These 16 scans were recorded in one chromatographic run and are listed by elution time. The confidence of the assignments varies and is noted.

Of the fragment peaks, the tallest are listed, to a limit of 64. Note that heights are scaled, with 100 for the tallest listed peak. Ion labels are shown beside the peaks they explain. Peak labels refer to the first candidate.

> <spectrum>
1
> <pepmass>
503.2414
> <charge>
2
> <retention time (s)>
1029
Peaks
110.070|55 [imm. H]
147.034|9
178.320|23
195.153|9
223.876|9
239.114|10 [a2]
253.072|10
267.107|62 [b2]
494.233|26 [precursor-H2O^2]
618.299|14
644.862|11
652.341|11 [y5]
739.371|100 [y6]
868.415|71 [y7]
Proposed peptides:
- HESLYSNR | high
Modified residues: none | Elemental formula: C42H64N14O15 | Calculated mass: 1004.4676 Da | Explained intensity: 80%

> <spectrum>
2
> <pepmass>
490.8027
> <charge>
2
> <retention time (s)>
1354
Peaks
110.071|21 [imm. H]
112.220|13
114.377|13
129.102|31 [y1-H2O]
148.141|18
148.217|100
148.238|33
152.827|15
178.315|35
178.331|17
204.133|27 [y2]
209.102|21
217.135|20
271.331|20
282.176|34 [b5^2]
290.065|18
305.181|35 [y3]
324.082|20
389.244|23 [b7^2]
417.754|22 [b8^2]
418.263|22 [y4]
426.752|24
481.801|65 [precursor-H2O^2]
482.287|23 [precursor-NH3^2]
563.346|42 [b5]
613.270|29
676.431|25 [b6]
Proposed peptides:
- RIGVHLTGK | high
Modified residues: none | Elemental formula: C43H77N15O11 | Calculated mass: 979.5927 Da | Explained intensity: 48%

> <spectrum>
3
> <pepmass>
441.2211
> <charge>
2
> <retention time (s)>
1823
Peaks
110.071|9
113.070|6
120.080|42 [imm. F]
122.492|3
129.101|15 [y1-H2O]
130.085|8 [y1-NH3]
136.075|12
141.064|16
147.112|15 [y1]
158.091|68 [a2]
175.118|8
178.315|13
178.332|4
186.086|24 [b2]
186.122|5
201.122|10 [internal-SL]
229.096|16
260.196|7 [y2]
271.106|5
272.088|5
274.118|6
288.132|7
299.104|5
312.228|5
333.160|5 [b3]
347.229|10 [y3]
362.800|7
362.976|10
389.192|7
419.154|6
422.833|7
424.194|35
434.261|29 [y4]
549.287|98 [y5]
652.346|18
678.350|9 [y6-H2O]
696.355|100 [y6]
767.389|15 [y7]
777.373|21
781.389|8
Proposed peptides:
- NAFDSSLK | very high
Modified residues: none | Elemental formula: C38H60N10O14 | Calculated mass: 880.4290 Da | Explained intensity: 65%

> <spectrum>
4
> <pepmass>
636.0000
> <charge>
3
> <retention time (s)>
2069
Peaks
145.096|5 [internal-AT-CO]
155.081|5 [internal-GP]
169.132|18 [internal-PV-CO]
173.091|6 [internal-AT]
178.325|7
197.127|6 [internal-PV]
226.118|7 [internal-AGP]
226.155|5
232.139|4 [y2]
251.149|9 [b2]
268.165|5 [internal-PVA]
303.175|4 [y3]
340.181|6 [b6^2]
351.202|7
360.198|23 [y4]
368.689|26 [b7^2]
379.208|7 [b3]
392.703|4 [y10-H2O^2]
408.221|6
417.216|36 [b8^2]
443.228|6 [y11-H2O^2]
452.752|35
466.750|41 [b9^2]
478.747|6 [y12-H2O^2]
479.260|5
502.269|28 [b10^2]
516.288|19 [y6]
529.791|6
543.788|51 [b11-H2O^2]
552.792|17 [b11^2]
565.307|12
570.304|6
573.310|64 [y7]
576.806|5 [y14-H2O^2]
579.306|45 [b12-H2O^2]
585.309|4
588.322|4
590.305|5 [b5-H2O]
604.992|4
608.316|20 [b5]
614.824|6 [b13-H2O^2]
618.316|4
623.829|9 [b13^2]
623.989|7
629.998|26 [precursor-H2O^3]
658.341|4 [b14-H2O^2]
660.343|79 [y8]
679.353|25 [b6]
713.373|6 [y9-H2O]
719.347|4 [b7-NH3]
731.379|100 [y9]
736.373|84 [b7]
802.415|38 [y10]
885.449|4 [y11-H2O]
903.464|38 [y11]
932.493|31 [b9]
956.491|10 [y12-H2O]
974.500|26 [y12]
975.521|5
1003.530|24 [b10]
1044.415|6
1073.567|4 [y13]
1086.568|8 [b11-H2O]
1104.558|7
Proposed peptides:
- HLQTQAGPVATAASGGVGARG | very high
Modified residues: none | Elemental formula: C79H132N28O27 | Calculated mass: 1904.9817 Da | Explained intensity: 88%

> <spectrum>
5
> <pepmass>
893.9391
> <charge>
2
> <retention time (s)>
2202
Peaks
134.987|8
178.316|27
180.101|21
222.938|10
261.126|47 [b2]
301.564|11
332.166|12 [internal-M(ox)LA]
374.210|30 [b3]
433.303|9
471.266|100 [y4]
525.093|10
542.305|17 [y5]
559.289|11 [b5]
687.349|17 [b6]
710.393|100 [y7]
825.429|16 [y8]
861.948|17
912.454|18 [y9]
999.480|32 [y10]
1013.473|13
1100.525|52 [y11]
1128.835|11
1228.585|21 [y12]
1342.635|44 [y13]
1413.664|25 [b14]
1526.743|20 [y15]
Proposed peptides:
- IM(ox)LANQTSSDPAAPAQR | very high
Modified residues: oxidation on M2 | Elemental formula: C73H123N23O27S | Calculated mass: 1785.8679 Da | Explained intensity: 80%

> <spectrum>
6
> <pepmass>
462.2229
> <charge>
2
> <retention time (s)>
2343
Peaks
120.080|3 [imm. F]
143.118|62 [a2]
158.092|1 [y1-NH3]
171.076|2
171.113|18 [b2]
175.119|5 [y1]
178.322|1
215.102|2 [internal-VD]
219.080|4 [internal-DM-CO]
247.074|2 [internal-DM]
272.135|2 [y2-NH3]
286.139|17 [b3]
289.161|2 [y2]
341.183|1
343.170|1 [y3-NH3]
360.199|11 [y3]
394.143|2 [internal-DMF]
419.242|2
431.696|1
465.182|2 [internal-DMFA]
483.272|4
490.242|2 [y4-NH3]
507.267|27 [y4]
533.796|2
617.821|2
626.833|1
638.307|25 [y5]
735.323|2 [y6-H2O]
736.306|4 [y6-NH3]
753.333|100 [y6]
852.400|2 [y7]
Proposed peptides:
- AVDMFANR | very high
Modified residues: none | Elemental formula: C39H62N12O12S | Calculated mass: 922.4331 Da | Explained intensity: 95%

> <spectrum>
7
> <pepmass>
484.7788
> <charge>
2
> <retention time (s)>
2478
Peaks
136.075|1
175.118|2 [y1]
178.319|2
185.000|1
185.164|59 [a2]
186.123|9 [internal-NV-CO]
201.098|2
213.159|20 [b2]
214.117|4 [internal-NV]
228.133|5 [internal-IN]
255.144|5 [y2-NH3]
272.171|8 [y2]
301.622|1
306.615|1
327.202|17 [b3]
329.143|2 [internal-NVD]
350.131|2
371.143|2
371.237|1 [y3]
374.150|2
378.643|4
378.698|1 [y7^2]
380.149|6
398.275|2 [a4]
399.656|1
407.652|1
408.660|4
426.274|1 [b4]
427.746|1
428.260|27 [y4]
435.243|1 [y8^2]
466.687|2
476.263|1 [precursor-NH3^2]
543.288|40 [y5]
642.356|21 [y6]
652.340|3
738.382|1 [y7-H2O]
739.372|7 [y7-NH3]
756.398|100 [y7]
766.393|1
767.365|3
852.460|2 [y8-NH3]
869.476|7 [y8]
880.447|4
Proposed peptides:
- VINVDGVPR | very high
Modified residues: none | Elemental formula: C42H73N13O13 | Calculated mass: 967.5451 Da | Explained intensity: 88%

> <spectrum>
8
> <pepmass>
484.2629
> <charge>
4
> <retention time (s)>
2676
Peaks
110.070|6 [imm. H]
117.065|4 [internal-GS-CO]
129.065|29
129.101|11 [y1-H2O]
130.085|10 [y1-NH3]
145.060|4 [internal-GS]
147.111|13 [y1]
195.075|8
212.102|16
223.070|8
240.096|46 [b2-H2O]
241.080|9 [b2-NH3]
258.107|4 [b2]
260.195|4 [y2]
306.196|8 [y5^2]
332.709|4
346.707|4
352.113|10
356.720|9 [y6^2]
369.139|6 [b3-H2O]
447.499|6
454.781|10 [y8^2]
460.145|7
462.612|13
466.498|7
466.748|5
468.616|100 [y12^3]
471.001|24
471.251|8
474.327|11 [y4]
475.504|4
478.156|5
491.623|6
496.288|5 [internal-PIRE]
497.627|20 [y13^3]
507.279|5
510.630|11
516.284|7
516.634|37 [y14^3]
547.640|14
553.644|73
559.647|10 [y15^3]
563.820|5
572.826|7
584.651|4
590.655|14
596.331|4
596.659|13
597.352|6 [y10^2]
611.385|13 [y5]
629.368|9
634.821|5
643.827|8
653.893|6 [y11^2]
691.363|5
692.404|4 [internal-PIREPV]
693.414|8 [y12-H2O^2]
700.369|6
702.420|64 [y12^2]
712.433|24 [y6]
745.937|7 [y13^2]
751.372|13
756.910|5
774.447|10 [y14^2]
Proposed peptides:
- EQEGSPIREPVTHTLLK | very high
Modified residues: none | Elemental formula: C84H140N24O28 | Calculated mass: 1933.0269 Da | Explained intensity: 56%

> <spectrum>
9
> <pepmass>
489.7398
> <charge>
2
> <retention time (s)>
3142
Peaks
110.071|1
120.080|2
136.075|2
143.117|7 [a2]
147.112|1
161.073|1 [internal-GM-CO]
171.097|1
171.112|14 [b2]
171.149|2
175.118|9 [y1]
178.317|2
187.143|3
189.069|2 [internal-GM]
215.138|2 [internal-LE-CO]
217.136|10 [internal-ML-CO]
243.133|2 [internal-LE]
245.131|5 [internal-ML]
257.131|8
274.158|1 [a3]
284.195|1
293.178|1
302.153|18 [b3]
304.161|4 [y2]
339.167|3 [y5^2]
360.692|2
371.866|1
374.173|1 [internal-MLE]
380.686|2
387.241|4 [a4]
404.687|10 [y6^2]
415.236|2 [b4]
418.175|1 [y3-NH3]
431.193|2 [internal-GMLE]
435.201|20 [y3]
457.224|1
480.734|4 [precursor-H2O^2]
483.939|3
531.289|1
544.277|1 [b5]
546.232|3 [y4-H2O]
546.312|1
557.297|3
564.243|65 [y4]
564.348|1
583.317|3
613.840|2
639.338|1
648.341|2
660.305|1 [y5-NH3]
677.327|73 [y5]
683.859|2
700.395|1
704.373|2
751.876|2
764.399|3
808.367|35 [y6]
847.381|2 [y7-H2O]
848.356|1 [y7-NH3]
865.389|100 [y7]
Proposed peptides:
- LGMLEMER | very high
Modified residues: none | Elemental formula: C40H71N11O13S2 | Calculated mass: 977.4674 Da | Explained intensity: 87%

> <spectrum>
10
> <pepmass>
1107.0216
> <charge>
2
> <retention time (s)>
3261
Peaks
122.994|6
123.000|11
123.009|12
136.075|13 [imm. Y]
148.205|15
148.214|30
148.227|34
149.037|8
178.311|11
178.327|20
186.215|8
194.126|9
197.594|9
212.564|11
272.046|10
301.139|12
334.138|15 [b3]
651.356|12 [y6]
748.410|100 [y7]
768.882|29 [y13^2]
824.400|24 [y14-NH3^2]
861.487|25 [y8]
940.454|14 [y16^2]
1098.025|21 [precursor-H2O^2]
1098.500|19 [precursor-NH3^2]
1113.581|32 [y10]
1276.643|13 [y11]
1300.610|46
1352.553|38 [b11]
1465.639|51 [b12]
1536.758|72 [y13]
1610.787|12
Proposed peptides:
- (ac)-AGYSQQPYYHDLPPGPQPR | high
Modified residues: acetylation on the N-terminus | Elemental formula: C101H141N27O30 | Calculated mass: 2212.0338 Da | Explained intensity: 64%

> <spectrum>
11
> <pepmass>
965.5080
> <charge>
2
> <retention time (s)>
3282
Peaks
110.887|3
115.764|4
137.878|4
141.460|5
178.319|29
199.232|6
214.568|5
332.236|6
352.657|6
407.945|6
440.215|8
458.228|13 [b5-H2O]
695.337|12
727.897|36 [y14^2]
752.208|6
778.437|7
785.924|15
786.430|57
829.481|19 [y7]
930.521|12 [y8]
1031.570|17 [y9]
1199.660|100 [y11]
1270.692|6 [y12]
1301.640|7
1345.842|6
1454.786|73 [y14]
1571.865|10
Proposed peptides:
- LSSSTPSAPATTPTETLIR | high
Modified residues: none | Elemental formula: C82H140N22O31 | Calculated mass: 1929.0055 Da | Explained intensity: 58%

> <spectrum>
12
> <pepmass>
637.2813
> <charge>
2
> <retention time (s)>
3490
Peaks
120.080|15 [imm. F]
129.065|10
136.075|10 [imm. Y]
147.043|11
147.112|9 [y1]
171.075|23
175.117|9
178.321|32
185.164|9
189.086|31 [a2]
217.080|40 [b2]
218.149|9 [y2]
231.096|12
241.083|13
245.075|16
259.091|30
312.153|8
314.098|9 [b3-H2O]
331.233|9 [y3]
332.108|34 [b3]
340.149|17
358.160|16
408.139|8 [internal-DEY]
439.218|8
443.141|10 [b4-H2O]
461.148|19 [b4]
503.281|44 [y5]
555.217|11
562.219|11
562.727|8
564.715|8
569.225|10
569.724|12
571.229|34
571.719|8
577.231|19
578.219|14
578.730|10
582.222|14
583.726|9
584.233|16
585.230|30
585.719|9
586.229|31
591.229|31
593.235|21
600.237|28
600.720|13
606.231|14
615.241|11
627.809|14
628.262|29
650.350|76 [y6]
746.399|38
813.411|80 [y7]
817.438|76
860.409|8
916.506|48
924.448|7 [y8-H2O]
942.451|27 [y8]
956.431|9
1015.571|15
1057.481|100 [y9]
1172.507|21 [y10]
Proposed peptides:
- TDDEYFGDLAK | very high
Modified residues: none | Elemental formula: C56H80N12O22 | Calculated mass: 1272.5510 Da | Explained intensity: 40%

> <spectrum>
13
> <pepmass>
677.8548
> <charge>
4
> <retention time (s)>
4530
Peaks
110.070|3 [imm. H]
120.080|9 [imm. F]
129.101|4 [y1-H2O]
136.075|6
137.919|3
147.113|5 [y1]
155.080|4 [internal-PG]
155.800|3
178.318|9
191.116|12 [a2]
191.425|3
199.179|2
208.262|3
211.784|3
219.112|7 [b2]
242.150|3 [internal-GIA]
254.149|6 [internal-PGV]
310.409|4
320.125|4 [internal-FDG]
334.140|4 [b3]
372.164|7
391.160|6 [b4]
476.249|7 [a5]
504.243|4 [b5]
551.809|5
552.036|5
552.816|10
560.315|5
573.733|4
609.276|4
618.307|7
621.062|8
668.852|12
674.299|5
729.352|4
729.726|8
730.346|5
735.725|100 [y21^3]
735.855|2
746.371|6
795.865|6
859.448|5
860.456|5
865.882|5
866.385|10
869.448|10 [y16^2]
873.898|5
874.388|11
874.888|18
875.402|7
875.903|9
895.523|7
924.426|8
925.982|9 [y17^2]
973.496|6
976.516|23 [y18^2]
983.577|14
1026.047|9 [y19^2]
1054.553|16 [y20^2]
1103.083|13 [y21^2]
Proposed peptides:
- AFDGLPGVTITRPDFPSDSPHGIALK | high
Modified residues: none | Elemental formula: C123H190N32O37 | Calculated mass: 2707.3970 Da | Explained intensity: 51%

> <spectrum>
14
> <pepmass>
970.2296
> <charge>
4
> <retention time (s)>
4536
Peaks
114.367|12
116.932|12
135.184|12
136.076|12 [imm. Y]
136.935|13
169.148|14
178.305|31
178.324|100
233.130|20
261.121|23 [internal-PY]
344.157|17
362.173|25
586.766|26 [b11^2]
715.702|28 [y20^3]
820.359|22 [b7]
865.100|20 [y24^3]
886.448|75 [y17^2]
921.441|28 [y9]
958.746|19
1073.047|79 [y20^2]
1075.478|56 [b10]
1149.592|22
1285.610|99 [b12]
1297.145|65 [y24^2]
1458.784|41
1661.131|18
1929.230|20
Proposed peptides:
- FYHPSSTPSAPIPYTSPLYPTDPLVIDGDAHHLGSK | low

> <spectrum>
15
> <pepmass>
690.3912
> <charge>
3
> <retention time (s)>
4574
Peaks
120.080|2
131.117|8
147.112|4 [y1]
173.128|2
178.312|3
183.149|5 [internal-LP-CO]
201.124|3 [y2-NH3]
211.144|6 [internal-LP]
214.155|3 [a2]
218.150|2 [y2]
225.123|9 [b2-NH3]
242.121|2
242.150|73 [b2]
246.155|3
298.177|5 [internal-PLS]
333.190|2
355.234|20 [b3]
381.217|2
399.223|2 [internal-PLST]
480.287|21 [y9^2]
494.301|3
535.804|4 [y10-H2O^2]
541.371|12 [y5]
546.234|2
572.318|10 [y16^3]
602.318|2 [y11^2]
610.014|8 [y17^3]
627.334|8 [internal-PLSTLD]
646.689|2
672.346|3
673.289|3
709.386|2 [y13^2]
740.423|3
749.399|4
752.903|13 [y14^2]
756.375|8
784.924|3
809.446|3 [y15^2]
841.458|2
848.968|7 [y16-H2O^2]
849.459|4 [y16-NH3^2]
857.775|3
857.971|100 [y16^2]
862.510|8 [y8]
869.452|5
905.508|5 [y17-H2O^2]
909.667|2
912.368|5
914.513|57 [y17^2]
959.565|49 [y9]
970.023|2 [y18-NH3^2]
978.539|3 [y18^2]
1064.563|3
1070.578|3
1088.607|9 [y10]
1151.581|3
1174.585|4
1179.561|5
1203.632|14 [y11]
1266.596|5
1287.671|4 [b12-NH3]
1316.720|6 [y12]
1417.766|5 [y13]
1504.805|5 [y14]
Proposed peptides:
- IQLPLSTLDEPPSHPLLAK | very high
Modified residues: none | Elemental formula: C95H157N23O28 | Calculated mass: 2068.1568 Da | Explained intensity: 84%

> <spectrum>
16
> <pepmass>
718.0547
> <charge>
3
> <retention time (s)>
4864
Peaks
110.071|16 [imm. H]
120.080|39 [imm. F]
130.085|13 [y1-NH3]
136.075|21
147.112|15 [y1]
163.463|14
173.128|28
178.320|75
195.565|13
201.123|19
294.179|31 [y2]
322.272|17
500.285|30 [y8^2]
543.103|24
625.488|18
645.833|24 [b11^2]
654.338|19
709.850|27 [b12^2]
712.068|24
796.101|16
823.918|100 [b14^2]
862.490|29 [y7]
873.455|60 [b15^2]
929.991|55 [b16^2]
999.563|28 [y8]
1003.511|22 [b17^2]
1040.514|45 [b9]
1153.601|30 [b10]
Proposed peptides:
- RPIFPGQDEIHQLDVIFK | high
Modified residues: none | Elemental formula: C100H154N26O27 | Calculated mass: 2151.1477 Da | Explained intensity: 66%

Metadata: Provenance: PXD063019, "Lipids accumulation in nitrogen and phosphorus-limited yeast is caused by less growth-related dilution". Species listed for the study: Yarrowia lipolytica and Rhodotorula toruloides. Sample details: strain: IFO0880; material: cells; method: label-free data-dependent acquisition, Orbitrap Fusion Lumos. The enzyme used for digestion was trypsin. Fragmentation technique: HCD.